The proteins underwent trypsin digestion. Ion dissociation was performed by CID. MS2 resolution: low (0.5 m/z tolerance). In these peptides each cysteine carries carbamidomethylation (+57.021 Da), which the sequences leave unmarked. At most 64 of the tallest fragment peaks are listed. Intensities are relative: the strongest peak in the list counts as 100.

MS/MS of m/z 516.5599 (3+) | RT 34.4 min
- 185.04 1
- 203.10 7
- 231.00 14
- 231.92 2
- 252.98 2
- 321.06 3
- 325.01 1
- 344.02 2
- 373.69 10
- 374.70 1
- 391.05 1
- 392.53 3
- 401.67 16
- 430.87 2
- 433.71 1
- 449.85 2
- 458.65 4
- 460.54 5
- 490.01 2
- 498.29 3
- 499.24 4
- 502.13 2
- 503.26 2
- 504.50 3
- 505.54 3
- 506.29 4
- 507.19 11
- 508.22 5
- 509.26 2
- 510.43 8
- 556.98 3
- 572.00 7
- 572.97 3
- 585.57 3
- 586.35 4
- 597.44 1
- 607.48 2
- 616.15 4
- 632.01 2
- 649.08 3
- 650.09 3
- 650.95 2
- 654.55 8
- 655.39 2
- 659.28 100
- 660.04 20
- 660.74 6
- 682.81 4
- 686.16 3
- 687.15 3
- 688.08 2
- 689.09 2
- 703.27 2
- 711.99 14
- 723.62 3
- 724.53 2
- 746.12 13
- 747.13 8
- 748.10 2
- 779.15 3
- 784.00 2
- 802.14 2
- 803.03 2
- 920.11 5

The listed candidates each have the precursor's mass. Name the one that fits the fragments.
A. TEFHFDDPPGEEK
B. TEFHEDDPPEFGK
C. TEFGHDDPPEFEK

The answer is C. The b and y ions that match come to 7 for A, 4 for B and 17 for C.

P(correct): 99%
Peaks accounted for: 231.00 -> b2 | 344.02 -> b6 2+ | 373.69 -> y6 2+ | 401.67 -> b7 2+ | 572.00 -> b5 | 572.97 -> b5 isotope | 585.57 -> y10 2+ | 649.08 -> y5 | 659.28 -> y11 2+ | 687.15 -> b6 | 723.62 -> y12 2+ | 746.12 -> y6 | 747.13 -> y6 isotope | 802.14 -> b7